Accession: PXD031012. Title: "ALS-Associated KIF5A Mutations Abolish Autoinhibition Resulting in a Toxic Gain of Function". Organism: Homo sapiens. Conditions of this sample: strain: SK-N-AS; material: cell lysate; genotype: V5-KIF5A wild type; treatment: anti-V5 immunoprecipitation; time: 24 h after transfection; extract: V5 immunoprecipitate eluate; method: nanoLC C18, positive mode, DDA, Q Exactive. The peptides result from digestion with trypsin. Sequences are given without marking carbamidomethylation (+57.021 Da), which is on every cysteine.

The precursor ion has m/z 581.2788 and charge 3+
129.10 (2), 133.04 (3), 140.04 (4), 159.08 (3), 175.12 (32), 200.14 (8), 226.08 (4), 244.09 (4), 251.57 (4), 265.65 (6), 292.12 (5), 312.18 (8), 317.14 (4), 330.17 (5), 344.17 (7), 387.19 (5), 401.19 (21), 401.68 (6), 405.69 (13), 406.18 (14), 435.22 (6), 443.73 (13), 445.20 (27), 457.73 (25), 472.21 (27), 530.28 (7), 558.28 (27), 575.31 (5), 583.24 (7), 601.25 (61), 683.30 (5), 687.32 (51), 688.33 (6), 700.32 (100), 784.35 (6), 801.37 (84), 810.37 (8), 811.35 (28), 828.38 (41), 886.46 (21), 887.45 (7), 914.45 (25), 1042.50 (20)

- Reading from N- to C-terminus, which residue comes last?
  Arginine, written R.

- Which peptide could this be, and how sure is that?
  * CRQLENLQVECHR [almost certain, 99%]

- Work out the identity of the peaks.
  175.12 is y1; 312.18 is y2; 472.21 is y3; 601.25 is y4; 700.32 is y5; 828.38 is y6; 317.14 is b2; 159.08 is b2(2+); 445.20 is b3; 558.28 is b4; 687.32 is b5; 344.17 is b5(2+); 801.37 is b6; 401.19 is b6(2+); 914.45 is b7; 457.73 is b7(2+); 1042.50 is b8; 583.24 is y4-H2O; 292.12 is y4-H2O(2+); 683.30 is y5-NH3; 810.37 is y6-H2O; 811.35 is y6-NH3; 405.69 is y6-H2O(2+); 406.18 is y6-NH3(2+); 133.04 is a1; 530.28 is a4; 886.46 is a7; 226.08 is internal EN-H2O; 244.09 is internal EN

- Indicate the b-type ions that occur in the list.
  b2, b3, b4, b5, b6, b7 and b8.